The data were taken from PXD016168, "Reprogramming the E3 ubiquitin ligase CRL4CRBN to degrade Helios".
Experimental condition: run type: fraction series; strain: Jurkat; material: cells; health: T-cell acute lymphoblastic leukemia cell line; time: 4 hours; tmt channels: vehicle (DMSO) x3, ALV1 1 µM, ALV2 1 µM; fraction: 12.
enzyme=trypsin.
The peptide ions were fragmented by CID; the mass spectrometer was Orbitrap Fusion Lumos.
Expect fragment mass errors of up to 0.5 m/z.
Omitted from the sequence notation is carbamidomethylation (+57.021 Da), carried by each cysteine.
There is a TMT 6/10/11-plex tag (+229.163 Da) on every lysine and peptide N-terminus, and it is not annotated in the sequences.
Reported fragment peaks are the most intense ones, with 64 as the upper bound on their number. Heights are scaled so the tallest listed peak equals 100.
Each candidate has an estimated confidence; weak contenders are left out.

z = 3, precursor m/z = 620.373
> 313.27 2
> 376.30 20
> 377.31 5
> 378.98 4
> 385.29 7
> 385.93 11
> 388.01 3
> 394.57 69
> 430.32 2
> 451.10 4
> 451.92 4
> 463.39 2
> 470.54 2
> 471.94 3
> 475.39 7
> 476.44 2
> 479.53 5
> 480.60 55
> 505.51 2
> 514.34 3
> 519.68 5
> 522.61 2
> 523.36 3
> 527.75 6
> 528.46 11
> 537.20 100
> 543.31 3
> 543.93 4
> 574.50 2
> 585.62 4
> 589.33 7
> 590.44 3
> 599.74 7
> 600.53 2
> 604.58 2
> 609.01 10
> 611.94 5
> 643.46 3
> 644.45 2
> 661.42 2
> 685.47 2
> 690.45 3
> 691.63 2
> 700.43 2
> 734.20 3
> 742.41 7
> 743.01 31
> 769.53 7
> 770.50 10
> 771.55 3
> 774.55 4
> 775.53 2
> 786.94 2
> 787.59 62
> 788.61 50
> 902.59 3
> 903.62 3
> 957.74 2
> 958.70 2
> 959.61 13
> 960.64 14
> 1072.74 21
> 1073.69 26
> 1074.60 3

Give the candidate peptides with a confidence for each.
SLGSSIQGLPTNVK
Probability: 99%
Also possible: none

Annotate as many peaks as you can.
{"376.30": "y1", "377.31": "y1 13C", "394.57": "y5^2+", "430.32": "b2", "475.39": "y2", "476.44": "y2 13C", "479.53": "y7^2+", "480.60": "b8^2+", "537.20": "b9^2+", "543.31": "y8^2+", "574.50": "b4", "661.42": "b5", "690.45": "y4", "691.63": "y4 13C", "769.53": "y5-H2O", "770.50": "y5-NH3", "771.55": "y5-NH3 13C", "774.55": "b6", "775.53": "b6 13C", "787.59": "y5", "902.59": "b7", "957.74": "y7", "959.61": "b8", "1072.74": "b9"}

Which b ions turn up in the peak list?
b2, b4, b5, b6, b7, b8 and b9.

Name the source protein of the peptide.
Perilipin-3 (PLIN3, O60664), residues 343 to 356.

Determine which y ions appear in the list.
y1, y2, y4, y5, y7 and y8.